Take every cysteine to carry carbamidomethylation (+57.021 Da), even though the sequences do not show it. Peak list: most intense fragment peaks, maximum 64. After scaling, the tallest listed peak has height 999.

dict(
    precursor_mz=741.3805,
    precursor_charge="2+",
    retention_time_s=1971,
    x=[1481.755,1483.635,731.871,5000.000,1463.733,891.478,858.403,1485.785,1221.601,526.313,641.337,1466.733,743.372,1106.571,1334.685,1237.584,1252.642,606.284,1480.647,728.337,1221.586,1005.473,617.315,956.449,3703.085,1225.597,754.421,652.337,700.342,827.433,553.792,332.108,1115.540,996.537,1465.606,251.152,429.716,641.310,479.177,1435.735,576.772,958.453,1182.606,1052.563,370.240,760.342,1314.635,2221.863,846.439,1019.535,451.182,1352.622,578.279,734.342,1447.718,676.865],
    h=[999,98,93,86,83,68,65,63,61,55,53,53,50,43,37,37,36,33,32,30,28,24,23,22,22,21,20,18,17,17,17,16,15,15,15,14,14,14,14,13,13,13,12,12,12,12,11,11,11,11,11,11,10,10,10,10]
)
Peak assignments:
526.313 y4
641.337 y5 +D
754.421 y6 +I
891.478 y7 +H
1019.535 y8 +Q
1106.571 y9 +S
553.792 y9^2
1221.601 y10 +D
1334.685 y11 +L
728.337 b6
956.449 b8 +ID
700.342 a6
1481.755 precursor
Putative IDs:
1. FLDSQHIDHLTR (confidence 99%)
Mods: none
Chemical formula: C65H100N20O20
Explained intensity: 55%
Bond coverage: 8 of 11
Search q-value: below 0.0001
Measured neutral mass: 1480.746 Da
Stretches of unproven order: H9-R12

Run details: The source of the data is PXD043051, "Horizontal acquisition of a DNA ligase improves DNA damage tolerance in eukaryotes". Sample from Adineta vaga. Cleavage enzyme: trypsin. Run on timsTOF Pro.